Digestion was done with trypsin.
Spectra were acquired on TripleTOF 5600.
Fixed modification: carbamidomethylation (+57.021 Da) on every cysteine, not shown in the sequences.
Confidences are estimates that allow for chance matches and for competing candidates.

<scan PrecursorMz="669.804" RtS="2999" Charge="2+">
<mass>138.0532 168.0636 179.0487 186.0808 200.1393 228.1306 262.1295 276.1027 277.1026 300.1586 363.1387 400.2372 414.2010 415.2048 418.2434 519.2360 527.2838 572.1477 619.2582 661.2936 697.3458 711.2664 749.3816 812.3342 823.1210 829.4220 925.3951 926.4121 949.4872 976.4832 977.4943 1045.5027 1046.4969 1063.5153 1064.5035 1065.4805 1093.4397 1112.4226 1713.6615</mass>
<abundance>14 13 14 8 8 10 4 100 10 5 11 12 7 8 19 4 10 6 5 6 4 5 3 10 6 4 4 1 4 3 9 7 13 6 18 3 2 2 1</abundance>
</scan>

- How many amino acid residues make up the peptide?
  13 residues in total.

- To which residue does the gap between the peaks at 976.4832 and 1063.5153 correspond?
  Spacing 87.0321 -> serine (S), residue mass 87.0320.

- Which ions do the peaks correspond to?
  179.0487,y1
200.1393,a2
228.1306,b2
276.1027,y2
300.1586,internal IGE
363.1387,y3
414.2010,b4
527.2838,b5
661.2936,prec-NH3++
697.3458,b7-H2O
711.2664,y7
812.3342,y8
829.4220,b9
925.3951,y9
976.4832,b10
1045.5027,b11-H2O
1046.4969,b11-NH3
1063.5153,b11

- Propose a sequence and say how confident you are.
  NIGEITSGGFSPC
P(correct): 99%
Close rivals: none in contention